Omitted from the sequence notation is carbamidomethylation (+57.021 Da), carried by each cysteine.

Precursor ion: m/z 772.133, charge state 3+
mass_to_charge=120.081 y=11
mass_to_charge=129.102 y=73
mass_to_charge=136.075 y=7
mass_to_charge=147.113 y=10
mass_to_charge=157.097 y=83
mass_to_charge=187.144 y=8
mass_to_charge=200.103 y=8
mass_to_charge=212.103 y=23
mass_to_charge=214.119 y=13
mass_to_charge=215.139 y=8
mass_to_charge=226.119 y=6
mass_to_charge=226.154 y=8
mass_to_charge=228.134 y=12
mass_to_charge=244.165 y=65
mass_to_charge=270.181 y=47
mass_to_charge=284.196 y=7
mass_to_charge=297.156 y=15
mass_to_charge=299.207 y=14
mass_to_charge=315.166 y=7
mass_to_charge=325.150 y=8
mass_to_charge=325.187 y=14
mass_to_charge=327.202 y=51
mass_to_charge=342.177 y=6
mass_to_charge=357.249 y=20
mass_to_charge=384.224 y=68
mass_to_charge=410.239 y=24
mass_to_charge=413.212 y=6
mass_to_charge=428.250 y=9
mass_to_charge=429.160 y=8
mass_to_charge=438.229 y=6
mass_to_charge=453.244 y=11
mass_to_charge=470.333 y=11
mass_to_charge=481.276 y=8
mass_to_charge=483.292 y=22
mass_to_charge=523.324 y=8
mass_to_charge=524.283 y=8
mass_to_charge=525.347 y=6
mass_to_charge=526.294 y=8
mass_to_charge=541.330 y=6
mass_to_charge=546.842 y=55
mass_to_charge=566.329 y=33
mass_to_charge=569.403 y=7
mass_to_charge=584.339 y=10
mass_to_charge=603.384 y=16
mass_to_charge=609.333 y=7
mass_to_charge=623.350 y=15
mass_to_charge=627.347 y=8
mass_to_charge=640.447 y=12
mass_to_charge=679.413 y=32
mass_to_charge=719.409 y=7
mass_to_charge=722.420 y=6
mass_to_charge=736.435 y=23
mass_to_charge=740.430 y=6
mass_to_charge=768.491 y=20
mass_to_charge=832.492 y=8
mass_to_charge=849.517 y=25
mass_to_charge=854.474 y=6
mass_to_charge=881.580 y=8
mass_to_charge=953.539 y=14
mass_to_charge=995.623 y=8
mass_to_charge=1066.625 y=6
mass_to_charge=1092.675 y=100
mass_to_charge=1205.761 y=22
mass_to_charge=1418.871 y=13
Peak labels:
  129.102 a1
  147.113 y1
  157.097 b1
  187.144 internal TI-CO
  200.103 internal AQ
  212.103 internal PN
  214.119 internal GGV
  215.139 internal TI
  226.154 y2-H2O
  228.134 internal NI
  244.165 y2
  270.181 b2
  284.196 internal AVL
  299.207 a3
  315.166 internal GGVT
  325.187 internal LPN
  327.202 b3
  342.177 internal QGGV
  357.249 y3
  384.224 b4
  453.244 internal PNIQ
  470.333 y4
  483.292 b5
  524.283 internal PNIQA
  546.842 y10(2+)
  566.329 b6-H2O
  569.403 y5
  584.339 b6
  603.384 y11(2+)
  623.350 internal PNIQAV
  679.413 b7-H2O
  768.491 y7
  881.580 y8
  953.539 b10
  995.623 y9
  1092.675 y10
  1205.761 y11
  1418.871 y14
Candidate: [Carbamyl]-LLGGVTIAQGGVLPNIQAVLLPK
Probability correct: 0.90
Chemical formula: C106H184N28O29 | Intensity explained: 79% | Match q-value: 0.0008 | Precursor neutral mass: 2313.377 Da | Stretches of unproven order: I7-Q9, G11-V12, Q17-A18

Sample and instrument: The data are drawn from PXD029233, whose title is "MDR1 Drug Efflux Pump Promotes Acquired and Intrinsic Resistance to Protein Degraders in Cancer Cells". The sample derives from Homo sapiens. Digestion of the proteins employed trypsin. Precursors were fragmented using HCD.